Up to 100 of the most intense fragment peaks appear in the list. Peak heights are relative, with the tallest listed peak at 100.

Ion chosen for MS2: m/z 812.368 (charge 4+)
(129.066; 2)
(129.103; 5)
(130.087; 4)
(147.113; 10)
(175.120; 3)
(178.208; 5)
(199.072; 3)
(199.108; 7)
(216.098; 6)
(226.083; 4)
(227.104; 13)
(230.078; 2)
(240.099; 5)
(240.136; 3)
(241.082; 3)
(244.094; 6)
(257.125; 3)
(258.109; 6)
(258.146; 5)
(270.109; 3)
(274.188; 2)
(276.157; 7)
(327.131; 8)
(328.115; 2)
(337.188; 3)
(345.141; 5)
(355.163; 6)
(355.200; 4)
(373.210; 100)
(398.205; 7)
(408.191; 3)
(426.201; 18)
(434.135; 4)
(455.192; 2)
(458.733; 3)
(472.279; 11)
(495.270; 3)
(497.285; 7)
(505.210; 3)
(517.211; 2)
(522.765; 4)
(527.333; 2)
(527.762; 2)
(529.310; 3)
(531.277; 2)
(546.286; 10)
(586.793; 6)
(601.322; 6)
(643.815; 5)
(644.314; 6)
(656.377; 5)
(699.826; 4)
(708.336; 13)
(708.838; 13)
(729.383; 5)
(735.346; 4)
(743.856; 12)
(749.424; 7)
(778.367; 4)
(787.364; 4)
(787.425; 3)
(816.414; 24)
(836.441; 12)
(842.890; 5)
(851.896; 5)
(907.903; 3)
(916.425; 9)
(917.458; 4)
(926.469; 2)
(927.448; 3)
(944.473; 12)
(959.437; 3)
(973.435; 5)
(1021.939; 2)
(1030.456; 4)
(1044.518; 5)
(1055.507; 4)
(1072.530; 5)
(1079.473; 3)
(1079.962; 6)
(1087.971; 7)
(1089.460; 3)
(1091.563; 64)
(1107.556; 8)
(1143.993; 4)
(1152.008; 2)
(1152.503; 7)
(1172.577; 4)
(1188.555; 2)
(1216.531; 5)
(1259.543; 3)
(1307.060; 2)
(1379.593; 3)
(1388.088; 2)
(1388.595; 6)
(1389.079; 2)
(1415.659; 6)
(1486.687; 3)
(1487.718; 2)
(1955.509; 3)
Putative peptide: RKELEMEQQNEASEENNDQQSQEVPEK (0.99)
Modified residues: none
Molecular formula: C129H208N40O56S
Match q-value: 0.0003
Species: Homo sapiens
Observed mass: 3245.443 Da
Stretches of unproven order: R1-L4
Ions assigned: 147.113 = y1, 276.157 = y2, 373.210 = y3, 472.279 = y4, 601.322 = y5, 729.383 = y6, 816.414 = y7, 944.473 = y8, 1072.530 = y9, 527.333 = b4, 656.377 = b5, 787.425 = b6, 458.733 = b7(2+), 1044.518 = b8, 522.765 = b8(2+), 1172.577 = b9, 586.793 = b9(2+), 643.815 = b10(2+), 1415.659 = b11, 708.336 = b11(2+), 1486.687 = b12, 743.856 = b12(2+), 787.364 = b13(2+), 851.896 = b14(2+), 916.425 = b15(2+), 973.435 = b16(2+), 1030.456 = b17(2+), 1087.971 = b18(2+), 1152.008 = b19(2+), 1259.543 = b21(2+), 1388.088 = b23(2+), 129.103 = y1-H2O, 130.087 = y1-NH3, 258.146 = y2-H2O, 355.200 = y3-H2O, 926.469 = y8-H2O, 927.448 = y8-NH3, 1055.507 = y9-NH3, 527.762 = y9-H2O(2+), 699.826 = b11-NH3(2+), 735.346 = b12-NH3(2+), 778.367 = b13-H2O(2+), 842.890 = b14-H2O(2+), 907.903 = b15-NH3(2+), 1021.939 = b17-NH3(2+), 1379.593 = b23-NH3(2+), 199.108 = PE-CO internal, 216.098 = QS internal, 226.083 = NE-H2O internal, 227.104 = PE internal, 230.078 = ND internal, 240.099 = EQ-H2O internal, 244.094 = NE internal, 257.125 = QQ internal, 258.109 = EQ internal, 327.131 = SQE-H2O internal, 345.141 = SQE internal, 517.211 = MEQQ internal, 644.314 = b10(2+) M+1, 708.838 = b11(2+) M+1, 1388.595 = b23(2+) M+1

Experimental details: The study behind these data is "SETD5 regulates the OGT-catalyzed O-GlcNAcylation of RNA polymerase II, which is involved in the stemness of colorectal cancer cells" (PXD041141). The sample was obtained from Homo sapiens. The study asks how SETD5 drives stemness of colorectal cancer cells and whether it mediates OGT-catalyzed O-GlcNAcylation of RNA polymerase II. For mass spectrometry, Flag-tagged SETD5 was expressed in HEK293T cells together with OGT under OGA inhibitor (Thiamet-G) treatment, immunoprecipitated, and gel-digested to map its O-GlcNAcylation sites. Proteolysis: trypsin. The spectra come from Orbitrap Fusion Lumos, and fragmentation was by HCD.